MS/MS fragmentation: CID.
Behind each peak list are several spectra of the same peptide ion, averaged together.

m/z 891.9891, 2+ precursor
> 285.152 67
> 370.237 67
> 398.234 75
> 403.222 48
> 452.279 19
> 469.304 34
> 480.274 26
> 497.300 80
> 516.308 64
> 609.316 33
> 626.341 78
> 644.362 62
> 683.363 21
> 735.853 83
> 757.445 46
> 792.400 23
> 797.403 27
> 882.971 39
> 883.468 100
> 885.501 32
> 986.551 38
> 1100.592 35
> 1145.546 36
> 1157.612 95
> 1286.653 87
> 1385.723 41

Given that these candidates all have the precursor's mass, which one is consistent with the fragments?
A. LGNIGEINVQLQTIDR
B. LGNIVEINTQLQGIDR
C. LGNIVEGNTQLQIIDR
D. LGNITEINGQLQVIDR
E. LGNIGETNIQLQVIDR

Answer: C, LGNIVEGNTQLQIIDR. Tally of matched b and y ions: 4 for A, 8 for B, 16 for C, 4 for D and 4 for E.

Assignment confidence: 99%
Annotation:
y3	403.222
y4	516.308
y5	644.362
y6	757.445
y7	885.501
y8	986.551
y9	1100.592
y10	1157.612
y11	1286.653
y12	1385.723
b3	285.152
b4	398.234
b5	497.300
b6	626.341
b7	683.363
b8	797.403
b5-NH3	480.274
b6-NH3	609.316
a4	370.237
a5	469.304
prec-H2O^2	882.971
prec-NH3^2	883.468